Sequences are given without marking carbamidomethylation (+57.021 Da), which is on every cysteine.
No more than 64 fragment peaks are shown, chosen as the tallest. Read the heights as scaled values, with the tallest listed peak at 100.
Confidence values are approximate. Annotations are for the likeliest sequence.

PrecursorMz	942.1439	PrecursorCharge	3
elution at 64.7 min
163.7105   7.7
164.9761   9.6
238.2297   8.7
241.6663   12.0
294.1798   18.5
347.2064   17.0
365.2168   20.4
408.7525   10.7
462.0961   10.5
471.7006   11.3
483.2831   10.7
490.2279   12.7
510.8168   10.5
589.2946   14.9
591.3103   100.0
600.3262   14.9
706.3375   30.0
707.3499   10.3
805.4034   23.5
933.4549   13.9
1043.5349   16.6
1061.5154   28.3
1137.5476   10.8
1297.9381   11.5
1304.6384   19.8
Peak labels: 294.1798 is y2, 347.2064 is y3-H2O, 365.2168 is y3, 490.2279 is b5, 589.2946 is b6, 591.3103 is y5, 706.3375 is y6, 805.4034 is y7, 933.4549 is y8, 1043.5349 is b11, 1061.5154 is y9, 1304.6384 is y12
Best hit: FGGIDVVVANAGVASYGSVQQVDPEAFK
Assignment confidence: high, 90%
Modifications: none
Formula: C127H194N32O41
Calculated mass: 2823.4079 Da
Share of listed intensity explained: 69%
Cleavages seen: 11 of 27
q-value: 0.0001
Source protein: Short-chain dehydrogenase/reductase SDR (MSMEI_4090, I7FPA9)
Residues: 82-109
Protein's organism: Mycolicibacterium smegmatis
Neutral mass: 2823.410 Da

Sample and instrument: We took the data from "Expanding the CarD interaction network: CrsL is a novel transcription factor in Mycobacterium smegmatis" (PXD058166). Derived from Mycolicibacterium smegmatis. Sample details: material: cells; genotype: ApeB-FLAG; treatment: anhydrotetracycline induction; dose: 10 ng/mL anhydrotetracycline; time: stationary phase (24 h); medium: Middlebrook 7H9 with 0.2% glycerol and 0.05% Tween 80; extract: anti-FLAG immunoprecipitation eluate. The digest was prepared with trypsin. Fragmentation was carried out by HCD, with Orbitrap Fusion Lumos as the instrument.